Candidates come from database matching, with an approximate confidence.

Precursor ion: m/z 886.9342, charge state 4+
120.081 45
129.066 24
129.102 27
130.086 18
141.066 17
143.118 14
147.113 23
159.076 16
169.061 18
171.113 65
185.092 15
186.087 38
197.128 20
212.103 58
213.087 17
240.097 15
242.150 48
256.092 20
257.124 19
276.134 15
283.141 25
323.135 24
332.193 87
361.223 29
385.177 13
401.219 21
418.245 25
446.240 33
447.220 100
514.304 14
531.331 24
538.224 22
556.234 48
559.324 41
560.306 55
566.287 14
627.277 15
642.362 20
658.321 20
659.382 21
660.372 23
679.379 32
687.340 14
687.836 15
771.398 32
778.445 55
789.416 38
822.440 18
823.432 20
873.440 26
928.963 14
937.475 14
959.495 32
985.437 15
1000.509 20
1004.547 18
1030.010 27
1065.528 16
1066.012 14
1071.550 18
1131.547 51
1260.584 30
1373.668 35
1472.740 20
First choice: LGAFGLTEPNAGTDAAGQQTTAVLEGDHYVLN[Deamidated]GQK, probability 99%
Modified residues: deamidation on N32
Chemical formula: C153H238N42O55
Calculated mass: 3543.7118 Da
Precursor mass error: -1.1 ppm
Explained intensity: 75%
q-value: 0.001
Order not fixed by the main ion series: L1-G2, F4-G5, P9-N10, G12-A15, G17-Q18, T20-A22, G26-D27, Y29-V30, G33-Q34
Explained peaks: y(1) = 147.113; y(3) = 332.193; y(4) = 447.220; y(5) = 560.306; y(7) = 822.440; y(8) = 959.495; y(10) = 1131.547; y(11) = 1260.584; y(12) = 1373.668; y(12)(2+) = 687.340; y(13) = 1472.740; y(16)(2+) = 873.440; y(17)(2+) = 937.475; y(19)(2+) = 1030.010; y(20)(2+) = 1065.528; b(2) = 171.113; b(3) = 242.150; b(5) = 446.240; b(6) = 559.324; b(7) = 660.372; b(8) = 789.416; b(10) = 1000.509; b(11) = 1071.550; y(1)-H2O = 129.102; y(1)-NH3 = 130.086; y(17)-NH3(2+) = 928.963; b(7)-H2O = 642.362; b(8)-H2O = 771.398; a(2) = 143.118; a(5) = 418.245; a(6) = 531.331; int GA = 129.066; int GT-H2O = 141.066; int GT = 159.076; int NA = 186.087; int PN = 212.103; int QQ = 257.124; int GAF = 276.134; int PNA = 283.141; int PNAGTD = 556.234; imm F = 120.081; y(12)(2+) 13C = 687.836

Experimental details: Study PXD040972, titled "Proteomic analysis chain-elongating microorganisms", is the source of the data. Experimental condition: organism: Clostridium kluyveri-dominated enrichment culture; material: cell pellet; medium: mineral medium. Protease: trypsin. Measured on Q Exactive (HCD).